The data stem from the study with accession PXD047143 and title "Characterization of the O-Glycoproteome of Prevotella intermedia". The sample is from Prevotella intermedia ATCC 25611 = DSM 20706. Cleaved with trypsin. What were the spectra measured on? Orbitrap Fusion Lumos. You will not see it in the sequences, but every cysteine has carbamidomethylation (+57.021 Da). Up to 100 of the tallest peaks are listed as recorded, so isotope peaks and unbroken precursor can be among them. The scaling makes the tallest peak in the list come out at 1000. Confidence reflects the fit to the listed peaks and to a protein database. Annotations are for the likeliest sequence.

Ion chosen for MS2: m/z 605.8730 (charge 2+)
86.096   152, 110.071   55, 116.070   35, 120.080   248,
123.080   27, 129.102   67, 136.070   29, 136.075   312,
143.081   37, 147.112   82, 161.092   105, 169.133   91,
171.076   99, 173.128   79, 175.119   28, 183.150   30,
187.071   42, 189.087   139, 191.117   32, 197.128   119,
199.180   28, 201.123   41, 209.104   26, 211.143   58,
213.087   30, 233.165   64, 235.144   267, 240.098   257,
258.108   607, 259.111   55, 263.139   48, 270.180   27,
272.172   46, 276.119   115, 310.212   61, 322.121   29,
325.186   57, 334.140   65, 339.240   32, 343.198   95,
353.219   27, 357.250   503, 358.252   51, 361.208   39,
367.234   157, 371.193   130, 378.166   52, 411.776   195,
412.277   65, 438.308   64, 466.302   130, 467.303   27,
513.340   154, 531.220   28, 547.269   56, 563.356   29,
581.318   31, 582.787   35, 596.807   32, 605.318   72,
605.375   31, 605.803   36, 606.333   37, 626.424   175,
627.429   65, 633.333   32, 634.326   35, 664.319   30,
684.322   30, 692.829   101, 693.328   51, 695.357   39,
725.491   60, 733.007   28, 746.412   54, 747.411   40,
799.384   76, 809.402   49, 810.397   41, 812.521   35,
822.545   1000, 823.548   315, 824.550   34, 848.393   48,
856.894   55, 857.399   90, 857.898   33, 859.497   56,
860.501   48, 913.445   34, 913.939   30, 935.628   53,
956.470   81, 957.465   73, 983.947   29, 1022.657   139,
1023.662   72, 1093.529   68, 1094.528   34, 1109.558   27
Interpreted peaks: {"147.112": "y(1)", "357.250": "y(3)", "513.340": "y(5)", "626.424": "y(6)", "725.491": "y(7)", "822.545": "y(8)", "411.776": "y(8)²⁺", "935.628": "y(9)", "1022.657": "y(10)", "189.087": "b(2)", "276.119": "b(3)", "129.102": "y(1)-H2O", "339.240": "y(3)-H2O", "438.308": "y(4)-H2O", "171.076": "b(2)-H2O", "258.108": "b(3)-H2O", "371.193": "b(4)-H2O", "161.092": "a(2)", "169.133": "internal PV-CO", "173.128": "internal SL-CO", "183.150": "internal LP-CO", "197.128": "internal PV", "201.123": "internal SL", "211.143": "internal LP", "270.180": "internal VIG", "310.212": "internal LPV", "367.234": "internal PVIG", "466.302": "internal PVIGV", "563.356": "internal PVIGVP", "86.096": "L/I immonium", "259.111": "b(3)-H2O 13C", "358.252": "y(3) 13C", "412.277": "y(8)²⁺ 13C", "467.303": "internal PVIGV 13C", "627.429": "y(6) 13C", "823.548": "y(8) 13C", "824.550": "y(8) 13C2", "1023.662": "y(10) 13C"}
Likeliest peptide: STSLPVIGVPIK
Est. probability: 99%
Other possibilities: nothing close
PTMs: none | Formula: C56H99N13O16 | Precursor error: -1.5 ppm | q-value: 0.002 | Source protein: N5-carboxyaminoimidazole ribonucleotide mutase (purE, A0A2M8TVV9) | Protein positions: 78-89 | Organism: Prevotella intermedia | Neutral mass: 1209.731 Da | Residues the ladder does not order: S1-T2, G8-V9, P10-I11